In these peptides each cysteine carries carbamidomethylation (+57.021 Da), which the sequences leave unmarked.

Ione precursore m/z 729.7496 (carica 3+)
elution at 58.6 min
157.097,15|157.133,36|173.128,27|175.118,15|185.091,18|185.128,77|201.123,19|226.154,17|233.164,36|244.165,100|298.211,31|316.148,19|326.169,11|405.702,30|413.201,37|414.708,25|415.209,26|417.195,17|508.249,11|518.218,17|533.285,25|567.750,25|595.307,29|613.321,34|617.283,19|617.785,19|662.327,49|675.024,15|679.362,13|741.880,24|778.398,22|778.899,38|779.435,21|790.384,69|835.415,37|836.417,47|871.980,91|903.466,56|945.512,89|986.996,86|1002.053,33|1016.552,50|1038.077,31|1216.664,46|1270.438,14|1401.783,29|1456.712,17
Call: IALFGGAGVGKTVLIQEMINR
How sure: confident
Close rivals: -
Formula: C98H167N27O27S
Precursor mass error: +1.1 ppm
Explained intensity: 48%
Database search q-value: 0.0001
Neutral mass: 2186.227 Da
Order not shown by the fragments: I1-A2, G5-A7, G8-V9, G10-K11, T12-V13, M18-N20
Fragment ions:
871.98 y17++
945.51 y18++
185.13 b2+
790.38 y6+
903.47 y7+
1016.55 y8+
662.33 y5+
1216.66 y10+
157.13 a2+
1002.05 y19++
298.21 b3+
1401.78 y12+
173.13 internal TV-CO
533.29 y4+
779.44 y14++
201.12 internal TV
157.10 internal GV
175.12 y1+

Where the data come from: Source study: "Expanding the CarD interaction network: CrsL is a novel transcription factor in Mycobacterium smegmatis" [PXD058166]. Derived from Mycolicibacterium smegmatis. Conditions of this sample: material: cells; genotype: ApeB-FLAG; treatment: anhydrotetracycline induction; dose: 10 ng/mL anhydrotetracycline; time: stationary phase (24 h); medium: Middlebrook 7H9 with 0.2% glycerol and 0.05% Tween 80; extract: anti-FLAG immunoprecipitation eluate. The protease here was trypsin. Which instrument and fragmentation? Orbitrap Fusion Lumos and HCD.